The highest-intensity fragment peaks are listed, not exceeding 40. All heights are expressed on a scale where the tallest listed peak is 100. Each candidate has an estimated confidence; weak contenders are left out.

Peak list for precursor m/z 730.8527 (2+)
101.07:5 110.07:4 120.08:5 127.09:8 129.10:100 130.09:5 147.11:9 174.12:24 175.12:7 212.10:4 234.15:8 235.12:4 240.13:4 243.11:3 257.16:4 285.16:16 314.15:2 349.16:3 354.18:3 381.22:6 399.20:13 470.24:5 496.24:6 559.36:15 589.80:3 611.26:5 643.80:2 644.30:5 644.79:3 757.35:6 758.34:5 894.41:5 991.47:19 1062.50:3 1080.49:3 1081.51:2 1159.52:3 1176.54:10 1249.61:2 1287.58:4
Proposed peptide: (+57.02)-VQNAPHNFDFSK, probability 0.75
Precursor neutral mass: 1459.691 Da
Ions assigned:
101.07 5 Imm-Q
110.07 4 Imm-H
120.08 5 Imm-F
127.09 8 none
129.10 100 a1
130.09 5 y1-NH3
147.11 9 y1
174.12 24 none
175.12 7 none
212.10 4 none
234.15 8 y2
235.12 4 PH internal
240.13 4 none
243.11 3 QN internal
257.16 4 a2
285.16 16 b2
314.15 2 QNA internal
349.16 3 PHN internal
354.18 3 none
381.22 6 y3
399.20 13 b3
470.24 5 b4
496.24 6 y4
559.36 15 none
589.80 3 none
611.26 5 PHNFD internal
643.80 2 y11-H2O^2
644.30 5 none
644.79 3 none
757.35 6 y6
758.34 5 none
894.41 5 y7
991.47 19 y8
1062.50 3 y9
1080.49 3 b9
1081.51 2 none
1159.52 3 y10-NH3
1176.54 10 y10
1249.61 2 none
1287.58 4 y11-NH3

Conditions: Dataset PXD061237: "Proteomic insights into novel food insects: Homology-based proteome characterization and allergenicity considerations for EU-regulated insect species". Six edible insect species were profiled by nanoflow LC-MS/MS to build homology-based protein databases and detect allergens. The design compares species rather than treatments. Sample details: material: dried whole insect powder. Cleaved with trypsin. MS instrument: Q Exactive HF.